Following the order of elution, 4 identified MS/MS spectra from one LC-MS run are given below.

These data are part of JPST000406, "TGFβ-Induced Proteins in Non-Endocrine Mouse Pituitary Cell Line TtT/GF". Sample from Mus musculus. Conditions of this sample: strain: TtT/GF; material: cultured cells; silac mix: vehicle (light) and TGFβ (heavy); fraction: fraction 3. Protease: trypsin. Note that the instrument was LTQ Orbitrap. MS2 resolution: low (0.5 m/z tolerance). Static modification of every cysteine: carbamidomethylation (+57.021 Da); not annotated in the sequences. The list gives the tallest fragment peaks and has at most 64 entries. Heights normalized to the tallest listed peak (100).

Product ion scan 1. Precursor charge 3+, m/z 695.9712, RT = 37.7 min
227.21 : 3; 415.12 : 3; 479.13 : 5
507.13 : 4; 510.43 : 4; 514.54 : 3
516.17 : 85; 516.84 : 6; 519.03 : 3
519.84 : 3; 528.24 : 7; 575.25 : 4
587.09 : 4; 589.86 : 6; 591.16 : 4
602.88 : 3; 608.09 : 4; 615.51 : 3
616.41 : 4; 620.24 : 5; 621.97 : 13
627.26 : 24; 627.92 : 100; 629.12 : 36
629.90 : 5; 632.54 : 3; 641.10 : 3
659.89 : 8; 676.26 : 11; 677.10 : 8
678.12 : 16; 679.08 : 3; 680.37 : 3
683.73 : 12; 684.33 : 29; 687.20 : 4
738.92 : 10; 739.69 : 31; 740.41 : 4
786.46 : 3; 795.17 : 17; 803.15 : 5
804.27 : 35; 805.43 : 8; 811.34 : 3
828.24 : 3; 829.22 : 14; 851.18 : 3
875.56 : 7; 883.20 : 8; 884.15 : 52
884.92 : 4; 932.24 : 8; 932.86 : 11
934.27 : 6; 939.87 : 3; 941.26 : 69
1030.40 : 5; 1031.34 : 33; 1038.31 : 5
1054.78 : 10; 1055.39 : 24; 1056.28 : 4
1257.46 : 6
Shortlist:
1) GFNCESK(+6)PEPEETCFDK(+6), probability 0.99
Labelled peaks:
y4+: 575.25
y5+ +T: 676.26
y7+ +EE: 934.27
y8+ +P: 1031.34
y8++: 516.17
y10+ +PE: 1257.46
y12++ +SK(+6): 739.69
y13++ +E: 804.27
y14++ +C: 884.15
y15++ +N: 941.26
y15+++: 627.92
b4+: 479.13
b5+ +E: 608.09
b7+ +SK(+6): 829.22
b9+ +PE: 1055.39
b9++: 528.24
y10-H2O++: 620.24
y15-H2O+++: 621.97
b5-NH3+: 591.16
b6-NH3+: 678.12
b7-H2O+: 811.34
y15-NH3++ or y15-H2O++: 932.86
b6-NH3+ isotope: 679.08
b9+ isotope: 1056.28

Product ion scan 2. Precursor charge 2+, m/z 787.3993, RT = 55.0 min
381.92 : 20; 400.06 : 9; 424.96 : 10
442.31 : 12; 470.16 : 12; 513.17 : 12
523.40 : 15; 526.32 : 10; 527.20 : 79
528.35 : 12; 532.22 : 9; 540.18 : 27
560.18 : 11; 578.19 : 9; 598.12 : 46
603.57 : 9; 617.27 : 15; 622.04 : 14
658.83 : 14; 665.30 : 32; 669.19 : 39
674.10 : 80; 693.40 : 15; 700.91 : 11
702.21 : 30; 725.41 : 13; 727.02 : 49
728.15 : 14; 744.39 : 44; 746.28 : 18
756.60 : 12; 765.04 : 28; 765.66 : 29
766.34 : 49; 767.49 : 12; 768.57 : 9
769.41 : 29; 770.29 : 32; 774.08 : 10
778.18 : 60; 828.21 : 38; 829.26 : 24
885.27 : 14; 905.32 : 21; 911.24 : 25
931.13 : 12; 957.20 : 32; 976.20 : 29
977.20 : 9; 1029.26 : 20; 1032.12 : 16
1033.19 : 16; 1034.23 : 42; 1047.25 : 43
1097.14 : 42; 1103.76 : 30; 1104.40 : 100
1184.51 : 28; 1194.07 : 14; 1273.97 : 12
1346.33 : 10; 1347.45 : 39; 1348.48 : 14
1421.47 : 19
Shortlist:
1) VAEGIFETEAPGGYK(+6), probability 0.99
Labelled peaks:
y5+: 527.20
y6+ +A: 598.12
y7+ +E: 727.02
y8+ +T: 828.21
y9+ +E: 957.20
y10+ +F: 1104.40
y13++ +EGI: 702.21
b5+: 470.16
b6+ +F: 617.27
b7+ +E: 746.28
b9+ +TE: 976.20
b10+ +A: 1047.25
b14+: 1421.47
b10-H2O+: 1029.26
precursor-H2O++: 778.18
y5+ isotope: 528.35
b9+ isotope: 977.20

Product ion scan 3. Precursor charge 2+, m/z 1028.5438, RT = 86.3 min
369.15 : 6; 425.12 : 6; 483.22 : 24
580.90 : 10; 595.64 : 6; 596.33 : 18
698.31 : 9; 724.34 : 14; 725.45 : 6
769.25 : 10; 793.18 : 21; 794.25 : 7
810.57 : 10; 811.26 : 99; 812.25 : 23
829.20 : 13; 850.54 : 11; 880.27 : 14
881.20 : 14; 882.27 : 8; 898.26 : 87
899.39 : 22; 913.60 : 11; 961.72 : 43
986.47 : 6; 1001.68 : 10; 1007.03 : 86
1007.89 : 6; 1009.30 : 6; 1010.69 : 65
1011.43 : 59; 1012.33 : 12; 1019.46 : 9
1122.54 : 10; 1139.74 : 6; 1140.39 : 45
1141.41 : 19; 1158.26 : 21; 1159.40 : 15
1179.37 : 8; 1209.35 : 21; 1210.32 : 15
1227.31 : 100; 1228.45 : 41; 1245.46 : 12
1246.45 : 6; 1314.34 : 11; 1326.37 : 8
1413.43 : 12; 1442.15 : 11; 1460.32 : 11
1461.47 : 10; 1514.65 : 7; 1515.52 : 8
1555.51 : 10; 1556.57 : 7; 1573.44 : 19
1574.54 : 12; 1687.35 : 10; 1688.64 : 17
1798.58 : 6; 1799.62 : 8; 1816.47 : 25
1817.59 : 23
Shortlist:
1) VLSLETSVSELSSQLNESK(+6), probability 0.99
Labelled peaks:
y3+ +ESK(+6): 369.15
y4+ +N: 483.22
y5+ +L: 596.33
y6+ +Q: 724.34
y7+ +S: 811.26
y8+ +S: 898.26
y9+ +L: 1011.43
y10+ +E: 1140.39
y11+ +S: 1227.31
y12+ +V: 1326.37
y13+ +S: 1413.43
y14+ +T: 1514.65
b8+: 829.20
b11+ +SEL: 1158.26
b12+ +S: 1245.46
b14+ +SQ: 1460.32
b15+ +L: 1573.44
y7-H2O+: 793.18
y8-H2O+: 880.27
y11-H2O+: 1209.35
y13-H2O++: 698.31
b15-H2O+: 1555.51
b17-H2O+: 1798.58
b17-NH3+: 1799.62
precursor-H2O++: 1019.46
y6+ isotope: 725.45
y7+ isotope: 812.25
y8+ isotope: 899.39
y9+ isotope: 1012.33
y10+ isotope: 1141.41
b11+ isotope: 1159.40
y11-H2O+ isotope: 1210.32
y11+ isotope: 1228.45
b12+ isotope: 1246.45
b14+ isotope: 1461.47
y14+ isotope: 1515.52
b15+ isotope: 1574.54

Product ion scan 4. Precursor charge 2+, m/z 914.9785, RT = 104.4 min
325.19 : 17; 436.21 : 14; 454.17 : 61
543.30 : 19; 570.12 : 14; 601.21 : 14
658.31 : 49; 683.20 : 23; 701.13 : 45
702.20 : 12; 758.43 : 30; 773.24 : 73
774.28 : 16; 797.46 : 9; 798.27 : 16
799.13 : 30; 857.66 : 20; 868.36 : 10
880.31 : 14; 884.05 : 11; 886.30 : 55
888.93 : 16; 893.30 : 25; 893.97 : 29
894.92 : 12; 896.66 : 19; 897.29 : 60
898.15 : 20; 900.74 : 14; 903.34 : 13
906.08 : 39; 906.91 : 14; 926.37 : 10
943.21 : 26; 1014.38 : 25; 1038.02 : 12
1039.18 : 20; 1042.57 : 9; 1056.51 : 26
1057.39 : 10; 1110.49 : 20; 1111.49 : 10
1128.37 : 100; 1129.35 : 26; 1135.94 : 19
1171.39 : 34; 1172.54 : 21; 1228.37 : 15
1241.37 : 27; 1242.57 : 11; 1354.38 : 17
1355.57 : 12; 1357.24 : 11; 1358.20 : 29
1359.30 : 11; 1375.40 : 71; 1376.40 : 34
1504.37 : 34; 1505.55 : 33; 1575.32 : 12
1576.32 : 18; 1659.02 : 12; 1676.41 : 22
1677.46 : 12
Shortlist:
1) TMLELLNQLDGFEATK(+6), probability 0.99
Labelled peaks:
y3+ +ATK(+6): 325.19
y4+ +E: 454.17
y5+ +F: 601.21
y6+ +G: 658.31
y7+ +D: 773.24
y8+ +L: 886.30
y9+ +Q: 1014.38
y10+ +N: 1128.37
y11+ +L: 1241.37
y12+ +L: 1354.38
b6+: 701.13
b8+ +NQ: 943.21
b9+ +L: 1056.51
b10+ +D: 1171.39
b11+ +G: 1228.37
b12+ +F: 1375.40
b13+ +E: 1504.37
y8-H2O+: 868.36
b5-H2O+: 570.12
b6-H2O+: 683.20
b7-NH3+: 798.27
b8-NH3+: 926.37
precursor-H2O++: 906.08
b6+ isotope: 702.20
y7+ isotope: 774.28
b9+ isotope: 1057.39
y10+ isotope: 1129.35
b10+ isotope: 1172.54
y11+ isotope: 1242.57
y12+ isotope: 1355.57
b12+ isotope: 1376.40
b13+ isotope: 1505.55